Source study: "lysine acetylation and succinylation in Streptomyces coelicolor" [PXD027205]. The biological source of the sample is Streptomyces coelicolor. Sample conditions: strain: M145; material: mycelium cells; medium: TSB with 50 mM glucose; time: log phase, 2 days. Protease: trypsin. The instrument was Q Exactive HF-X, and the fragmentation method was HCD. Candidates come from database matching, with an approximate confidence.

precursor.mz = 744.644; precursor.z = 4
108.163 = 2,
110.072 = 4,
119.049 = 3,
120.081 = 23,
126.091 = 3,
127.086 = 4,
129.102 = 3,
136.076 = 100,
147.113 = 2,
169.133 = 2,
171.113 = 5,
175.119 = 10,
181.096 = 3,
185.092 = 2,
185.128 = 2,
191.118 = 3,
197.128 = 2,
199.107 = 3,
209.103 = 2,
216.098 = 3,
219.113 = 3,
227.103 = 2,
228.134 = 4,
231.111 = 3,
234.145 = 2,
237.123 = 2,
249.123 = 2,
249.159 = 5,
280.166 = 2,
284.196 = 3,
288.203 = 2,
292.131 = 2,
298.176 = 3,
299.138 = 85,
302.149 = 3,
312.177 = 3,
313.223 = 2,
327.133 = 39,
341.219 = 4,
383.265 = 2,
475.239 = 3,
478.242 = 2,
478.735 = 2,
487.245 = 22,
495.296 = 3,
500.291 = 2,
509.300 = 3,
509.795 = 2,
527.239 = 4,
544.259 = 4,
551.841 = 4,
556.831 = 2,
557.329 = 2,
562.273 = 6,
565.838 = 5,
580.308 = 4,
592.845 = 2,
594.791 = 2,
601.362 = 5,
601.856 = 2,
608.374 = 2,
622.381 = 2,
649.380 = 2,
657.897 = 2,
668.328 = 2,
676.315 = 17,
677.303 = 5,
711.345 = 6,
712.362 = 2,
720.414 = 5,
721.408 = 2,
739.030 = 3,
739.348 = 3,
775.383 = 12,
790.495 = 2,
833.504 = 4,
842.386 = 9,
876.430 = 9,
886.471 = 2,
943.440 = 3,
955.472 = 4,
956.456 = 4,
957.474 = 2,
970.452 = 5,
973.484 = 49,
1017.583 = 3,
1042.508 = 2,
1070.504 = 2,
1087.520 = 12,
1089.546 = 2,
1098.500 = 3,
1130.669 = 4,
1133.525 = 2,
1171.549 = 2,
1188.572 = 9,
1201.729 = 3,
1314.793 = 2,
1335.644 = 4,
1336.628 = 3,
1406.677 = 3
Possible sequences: {"YYIGGILK(+43.01)HAPSLLAFTNPTVNSYHR": 0.85}
Modified residues: carbamylation on K8
Calculated monoisotopic mass: 2974.5454 Da
Matched intensity: 74%
From protein: Glutamine synthetase (glnA, P15106)
Protein positions: 295-320
Protein's organism: Streptomyces coelicolor
Stretches of unproven order: I3-L14
Fragment assignments:
110.07: immonium H
120.08: immonium F
136.08: immonium Y
171.11: internal-IG
175.12: y1
181.10: internal-PT-H2O
185.09: internal-PS
185.13: internal-LA
191.12: internal-AF-CO
199.11: internal-PT
209.10: internal-HA
216.10: internal-TN
219.11: internal-AF
228.13: internal-IGG
231.11: internal-FT-H2O
249.12: internal-FT
280.17: internal-PSL-H2O
284.20: internal-GIL
298.18: internal-PSL
299.14: a2
312.18: y2
327.13: b2
341.22: internal-IGGI
475.24: y3
478.24: y8-H2O++
478.74: y8-NH3++
487.25: y8++
544.26: y4-H2O
562.27: y4
594.79: y10++
668.33: y11++
676.32: y5
775.38: y6
876.43: y7
955.47: y8-H2O
956.46: y8-NH3
973.48: y8
1070.50: y9-NH3
1087.52: y9
1171.55: y10-NH3
1188.57: y10
1335.64: y11
1406.68: y12